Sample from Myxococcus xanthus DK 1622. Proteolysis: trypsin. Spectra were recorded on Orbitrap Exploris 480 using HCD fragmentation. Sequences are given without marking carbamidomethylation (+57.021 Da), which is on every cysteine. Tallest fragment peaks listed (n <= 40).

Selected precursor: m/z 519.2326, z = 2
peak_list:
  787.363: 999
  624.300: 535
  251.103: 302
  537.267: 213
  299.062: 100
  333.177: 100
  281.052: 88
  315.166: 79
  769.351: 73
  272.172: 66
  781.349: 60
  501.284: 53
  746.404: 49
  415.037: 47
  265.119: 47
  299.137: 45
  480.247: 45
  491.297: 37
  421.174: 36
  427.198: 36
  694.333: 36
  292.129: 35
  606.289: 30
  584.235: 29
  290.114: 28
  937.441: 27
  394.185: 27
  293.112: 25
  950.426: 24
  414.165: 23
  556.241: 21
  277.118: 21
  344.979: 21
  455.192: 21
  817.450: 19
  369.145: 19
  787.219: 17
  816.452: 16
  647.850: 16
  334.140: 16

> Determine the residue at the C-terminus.
K = lysine.

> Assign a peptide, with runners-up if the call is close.
SYYSGFEGK - 99%

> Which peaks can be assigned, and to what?
b2: 251.10
internal FE: 277.12
internal SGF: 292.13
y3-H2O: 315.17
y3: 333.18
internal GFE: 334.14
y7²⁺: 394.19
b3: 414.17
internal SGFE: 421.17
internal YSGF: 455.19
y4: 480.25
y5: 537.27
y6-H2O: 606.29
y6: 624.30
y7-H2O: 769.35
y7: 787.36
y8: 950.43

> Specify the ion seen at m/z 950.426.
m/z: 950.426 | Ion: y8 | Description: the last 8 residues (YYSGFEGK), charge 1+